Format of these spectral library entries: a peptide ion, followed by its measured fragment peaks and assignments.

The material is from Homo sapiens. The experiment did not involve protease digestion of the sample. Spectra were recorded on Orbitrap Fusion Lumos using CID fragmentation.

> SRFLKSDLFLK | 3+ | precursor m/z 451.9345
129.10 = 72 <y1-H2O>
147.11 = 71 <y1>
151.08 = 190
151.09 = 74
151.10 = 36
178.25 = 999
178.26 = 827
202.11 = 116
211.11 = 33
228.13 = 39
260.20 = 39 <y2>
284.68 = 88
288.20 = 36
311.15 = 82
318.61 = 73
334.73 = 128
342.20 = 66
344.21 = 60
359.22 = 90
360.21 = 35 <b6^2>
379.23 = 151
391.21 = 61 <b3>
393.21 = 808
397.88 = 71
406.26 = 127
407.27 = 108 <y3>
408.54 = 86
417.73 = 117 <b7^2>
418.60 = 65
418.93 = 90
421.74 = 33
425.78 = 34
427.66 = 59
434.15 = 77
434.21 = 80
470.34 = 64
485.29 = 38
498.27 = 77
498.74 = 173
504.29 = 596 <b4>
520.35 = 173 <y4>
521.31 = 65
522.17 = 37
523.17 = 38
525.29 = 32
547.80 = 65 <b9^2>
563.26 = 192
567.37 = 99
576.37 = 535
581.84 = 36
585.37 = 120
590.35 = 144
604.35 = 96 <b10^2>
611.73 = 195
613.35 = 117
617.40 = 97
632.39 = 268 <b5>
635.38 = 153 <y5>
699.41 = 95
702.36 = 123
704.40 = 90 <y6-H2O>
715.47 = 34
722.41 = 289 <y6>
745.47 = 156
Probability: 0.99

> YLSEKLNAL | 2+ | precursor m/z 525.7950
151.07 = 30
178.25 = 17
178.25 = 416
178.26 = 93
178.27 = 18
199.18 = 26
203.14 = 35 <y2>
227.18 = 36
249.16 = 400 <a2>
277.16 = 289 <b2>
334.73 = 21
345.18 = 20 <SEK internal>
352.15 = 17
364.19 = 26 <b3>
366.17 = 15
375.77 = 66
378.72 = 17 <y7-H2O^2>
403.21 = 17
425.78 = 24
434.23 = 16
442.73 = 19
443.24 = 20
446.25 = 33
451.24 = 70 <b8-H2O^2>
451.74 = 46 <b8-NH3^2>
458.26 = 17 <LSEK internal>
460.25 = 72 <b8^2>
467.25 = 88
472.21 = 16
474.25 = 34
475.22 = 23 <b4-H2O>
476.32 = 41
480.21 = 58
480.73 = 22
493.23 = 23 <b4>
502.79 = 31
503.24 = 15
507.25 = 17
507.29 = 20
507.79 = 35
508.28 = 99
558.36 = 36 <y5>
571.27 = 63
579.28 = 15
585.38 = 24
621.33 = 19 <b5>
643.34 = 18
687.41 = 51 <y6>
699.33 = 29
734.41 = 34 <b6>
756.43 = 68 <y7-H2O>
757.41 = 61 <y7-NH3>
774.44 = 999 <y7>
823.43 = 159
831.44 = 22
837.42 = 16
847.38 = 17
848.46 = 62 <b7>
868.56 = 20
885.48 = 22
901.48 = 24 <b8-H2O>
902.47 = 28 <b8-NH3>
918.45 = 23
919.49 = 99 <b8>
Probability: 0.99

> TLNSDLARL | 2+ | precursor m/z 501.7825
151.07 = 32
151.08 = 68
173.13 = 65
178.25 = 269
178.26 = 999
187.14 = 148 <a2>
201.12 = 50
202.11 = 53
215.14 = 91 <b2>
243.13 = 28
261.16 = 46
272.16 = 40
279.14 = 32
284.68 = 40
288.20 = 41 <y2>
319.12 = 38
334.73 = 67
383.28 = 36
384.74 = 49
385.71 = 34 <y7-H2O^2>
388.10 = 71
393.23 = 51
401.23 = 49
409.29 = 44
412.03 = 65
412.27 = 57
412.61 = 39
426.73 = 19
427.24 = 38 <b8-H2O^2>
427.72 = 37 <b8-NH3^2>
435.74 = 40
436.24 = 100 <b8^2>
442.76 = 43
445.25 = 42
445.61 = 69
445.95 = 90
449.24 = 100
451.05 = 56
451.30 = 143
456.08 = 36
467.25 = 57
472.32 = 36 <y4>
473.19 = 140
476.30 = 38
484.28 = 18
530.33 = 58
573.37 = 36
573.70 = 37
576.37 = 72
585.38 = 64
587.35 = 45 <y5>
626.88 = 64
672.39 = 51
674.38 = 67 <y6>
685.39 = 52
729.42 = 56
730.43 = 94
743.43 = 68
770.42 = 34 <y7-H2O>
775.42 = 34
788.43 = 371 <y7>
800.46 = 50
801.46 = 66
870.48 = 50
Probability: 0.99

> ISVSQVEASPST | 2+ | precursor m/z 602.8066
178.25 = 36
178.26 = 999
178.27 = 60
178.27 = 33
178.28 = 13
189.09 = 14 <y2-H2O>
207.10 = 12 <y2>
219.13 = 35
268.13 = 59
282.18 = 22 <b3-H2O>
286.14 = 34 <y3-H2O>
304.15 = 370 <y3>
337.15 = 14
355.16 = 12
360.17 = 15
373.17 = 32 <y4-H2O>
391.16 = 13
391.18 = 487 <y4>
426.20 = 13
440.21 = 40
444.21 = 19 <y5-H2O>
454.19 = 33
462.22 = 158 <y5>
466.23 = 17
472.21 = 36
483.26 = 126
489.29 = 12
497.27 = 17 <b5-H2O>
501.27 = 12
515.28 = 81 <b5>
537.23 = 160
537.72 = 71
543.23 = 12
555.24 = 95
567.37 = 111
571.33 = 16
573.25 = 130 <y6-H2O>
575.79 = 15
578.33 = 17
579.32 = 35
584.31 = 44
584.80 = 579
584.84 = 12
614.35 = 423 <b6>
634.29 = 12
690.33 = 143 <y7>
721.38 = 35
721.72 = 41
722.05 = 17
725.39 = 42 <b7-H2O>
743.40 = 144 <b7>
759.42 = 32
759.75 = 33
766.32 = 38
796.42 = 125 <b8-H2O>
814.43 = 418 <b8>
858.35 = 71
865.44 = 37
883.46 = 80 <b9-H2O>
901.47 = 181 <b9>
905.43 = 74 <y9>
929.40 = 12
987.39 = 88
1085.55 = 13 <b11>
Probability: 0.99

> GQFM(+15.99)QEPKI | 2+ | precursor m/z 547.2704
151.08 = 99
169.06 = 11 <b2-NH3>
177.11 = 12
178.26 = 999
225.17 = 11
226.16 = 37
270.19 = 13
293.11 = 11
295.17 = 43
302.13 = 12
303.14 = 13
333.16 = 15 <b3>
357.25 = 172 <y3>
384.24 = 13
388.23 = 41
398.21 = 10
415.22 = 48
416.22 = 142
454.73 = 41 <y7^2>
467.72 = 16
472.26 = 16
473.21 = 55 <b8-NH3^2>
480.19 = 13 <b4>
481.72 = 112 <b8^2>
482.20 = 28
482.27 = 15
483.23 = 10
486.29 = 13 <y4>
490.79 = 193
501.32 = 31
512.22 = 12
515.27 = 28 <prec-CH4SO^2>
515.32 = 13
524.26 = 10
525.26 = 12
528.81 = 15
528.85 = 14
529.30 = 30
529.75 = 140
591.23 = 16 <b5-NH3>
593.34 = 36
608.25 = 24 <b5>
614.35 = 16 <y5>
720.27 = 50 <b6-NH3>
737.29 = 118 <b6>
761.39 = 45 <y6>
799.37 = 90
800.45 = 25
824.46 = 50
908.46 = 140 <y7>
937.54 = 14
962.44 = 54 <b8>
963.43 = 16
Probability: 0.99